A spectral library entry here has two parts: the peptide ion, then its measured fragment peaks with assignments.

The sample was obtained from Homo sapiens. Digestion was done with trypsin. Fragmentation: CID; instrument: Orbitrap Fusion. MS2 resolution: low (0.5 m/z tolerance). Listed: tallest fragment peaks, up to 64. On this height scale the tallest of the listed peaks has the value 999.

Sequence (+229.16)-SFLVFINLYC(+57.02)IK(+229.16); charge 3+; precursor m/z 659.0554
325.3	50	?
375.2	57	?
376.3	569	y1
377.4	93	y1 13C
406.9	125	y4^2+
412.5	62	?
463.4	48	?
468.9	302	b6^2+
489.4	306	y2
490.5	46	y2 13C
520.1	37	?
521.1	41	?
524.1	29	?
526.0	328	b7^2+
534.4	32	?
569.1	39	?
573.2	25	?
577.1	100	y7^2+
582.6	999	b8^2+
603.7	24	?
613.5	24	?
626.8	57	?
627.7	39	?
629.1	51	?
631.4	33	y3-H2O
632.5	38	?
633.2	36	?
635.2	33	?
636.3	25	?
637.1	26	?
639.0	27	?
641.1	95	?
642.3	148	?
643.9	39	?
646.0	37	?
647.2	101	?
648.2	45	?
649.4	465	y3
650.4	150	?
651.3	24	?
664.1	155	b9^2+
676.3	138	b4
677.5	53	?
678.6	28	?
683.6	24	?
698.6	184	?
715.0	25	?
735.6	101	?
744.2	316	b10^2+
755.3	523	?
792.0	50	?
792.9	28	?
795.6	30	?
800.9	287	b11^2+
812.4	317	y4
813.6	122	?
823.8	189	?
925.5	28	y5
936.6	91	b6
937.6	42	b6 13C
1050.7	79	b7
1051.8	48	b7 13C
1163.7	59	b8
1165.0	50	?
Match confidence: 99%

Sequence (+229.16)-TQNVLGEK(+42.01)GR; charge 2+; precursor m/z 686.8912
230.2	69	?
253.2	38	?
303.2	46	a1
331.2	69	b1
357.2	38	?
376.3	45	?
385.3	73	y3-NH3
402.3	262	y3
434.1	308	?
435.1	458	?
459.2	68	b2
476.2	43	?
571.3	67	?
573.3	201	b3
588.2	382	y5
589.4	73	?
613.5	50	?
627.4	39	?
643.3	38	?
644.4	146	a4
647.2	50	?
648.4	86	?
653.8	77	?
654.7	102	?
655.3	92	b4-NH3
656.2	51	b4-NH3 13C
657.1	88	?
658.1	50	?
659.5	79	?
661.7	41	?
663.2	44	?
664.9	266	?
666.0	196	?
668.3	78	?
669.3	200	?
670.5	110	?
672.4	444	b4
674.2	68	?
675.2	62	?
675.9	40	?
678.0	684	p-H2O^2+
701.3	181	y6
736.6	999	?
762.7	60	?
785.5	299	b5
800.3	98	y7
842.4	91	b6
902.5	41	?
914.6	160	y8
943.6	59	a7
952.5	43	?
971.6	373	b7
988.7	106	?
1025.6	48	y9-NH3
1042.7	153	y9
1141.5	41	?
1142.1	38	?
1143.7	140	?
1198.9	92	?
1214.7	144	?
1215.7	162	?
1216.7	147	?
1217.7	90	?
1218.8	149	?
Match confidence: 99%

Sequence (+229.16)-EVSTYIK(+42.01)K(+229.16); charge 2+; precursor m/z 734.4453
230.3	210	?
281.3	133	?
331.3	231	a1
358.1	26	?
359.2	679	b1
376.3	568	y1
430.3	169	a2
458.2	502	b2
517.3	41	a3
527.4	49	b3-H2O
545.3	327	b3
546.3	812	y2
547.3	55	y2 13C
563.3	31	?
584.4	29	?
602.3	53	?
608.3	28	?
618.4	56	a4
628.3	145	b4-H2O
634.8	28	?
643.6	81	?
645.2	48	?
646.3	309	b4
647.2	33	b4 13C
655.3	36	?
656.0	42	?
657.0	121	?
659.4	520	y3
660.3	29	y3 13C
703.4	27	?
710.5	75	?
711.5	34	?
712.7	376	?
716.5	217	?
719.6	49	?
725.4	526	p-H2O^2+
726.3	30	?
765.4	37	?
781.4	101	a5
791.5	167	b5-H2O
809.5	554	b5
822.6	496	y4
894.5	52	a6
905.4	35	?
922.5	483	b6
923.6	440	y5
924.7	26	y5 13C
939.6	117	?
955.5	34	?
992.6	32	y6-H2O
1010.7	999	y6
1091.8	47	?
1092.7	438	b7
1093.8	43	b7 13C
1110.0	756	?
1220.8	27	?
1238.9	231	?
1293.8	36	?
1295.9	38	?
1309.9	355	?
1310.9	396	?
1311.8	257	?
1312.8	526	?
1314.0	369	?
Match confidence: 99%